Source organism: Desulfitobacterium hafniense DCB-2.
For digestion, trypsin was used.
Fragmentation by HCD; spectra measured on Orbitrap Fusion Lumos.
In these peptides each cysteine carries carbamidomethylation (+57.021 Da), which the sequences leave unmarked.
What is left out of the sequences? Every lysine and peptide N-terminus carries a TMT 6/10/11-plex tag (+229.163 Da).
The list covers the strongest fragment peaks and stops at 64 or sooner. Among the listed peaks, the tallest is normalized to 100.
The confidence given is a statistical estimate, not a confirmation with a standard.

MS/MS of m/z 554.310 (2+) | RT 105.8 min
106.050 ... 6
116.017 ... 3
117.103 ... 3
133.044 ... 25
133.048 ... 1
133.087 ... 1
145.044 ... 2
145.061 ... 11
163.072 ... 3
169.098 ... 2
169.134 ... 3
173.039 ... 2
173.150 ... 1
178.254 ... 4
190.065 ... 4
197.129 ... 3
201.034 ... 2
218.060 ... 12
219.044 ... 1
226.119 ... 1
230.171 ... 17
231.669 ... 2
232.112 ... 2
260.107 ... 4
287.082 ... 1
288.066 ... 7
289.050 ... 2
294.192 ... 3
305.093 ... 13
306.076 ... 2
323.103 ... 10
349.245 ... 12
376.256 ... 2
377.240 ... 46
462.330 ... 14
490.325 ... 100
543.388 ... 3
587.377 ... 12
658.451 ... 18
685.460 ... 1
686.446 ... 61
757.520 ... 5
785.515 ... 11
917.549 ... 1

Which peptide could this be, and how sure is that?
FIPVVCGS
Probability correct: 0.99

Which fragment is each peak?
y1 = 106.050 | y2 = 163.072 | y3 = 323.103 | b1 = 377.240 | b2 = 490.325 | b3 = 587.377 | b4 = 686.446 | b5 = 785.515 | y2-H2O = 145.061 | y3-H2O = 305.093 | a1 = 349.245 | a2 = 462.330 | a4 = 658.451 | a5 = 757.520 | PV-CO internal = 169.134 | CG-CO internal = 190.065 | PV internal = 197.129 | CG internal = 218.060 | VC-CO internal = 232.112 | VC internal = 260.107 | Imm-C(cam) = 133.044 | intact tag = 230.171